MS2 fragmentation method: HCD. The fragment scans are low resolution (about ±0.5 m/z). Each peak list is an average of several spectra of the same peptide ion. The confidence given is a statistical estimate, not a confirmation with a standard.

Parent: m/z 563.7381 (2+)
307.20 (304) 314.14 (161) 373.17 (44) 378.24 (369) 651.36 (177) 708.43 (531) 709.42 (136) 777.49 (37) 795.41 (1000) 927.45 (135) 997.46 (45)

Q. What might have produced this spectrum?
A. EAMSGC(+57.02)LAC(+57.02)K
Probability correct: 99%

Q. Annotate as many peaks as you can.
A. y2 = 307.20, b3-H2O = 314.14, y3 = 378.24, y5 = 651.36, y6 = 708.43, y6+i = 709.42, y7-H2O = 777.49, y7 = 795.41, y9 = 997.46

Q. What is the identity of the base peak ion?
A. m/z 795.41: y7, the last 7 residues (SGCLACK), charge 1+.

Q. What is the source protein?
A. D-2-hydroxyglutarate dehydrogenase (ydiJ, P77748), residues 668 to 677.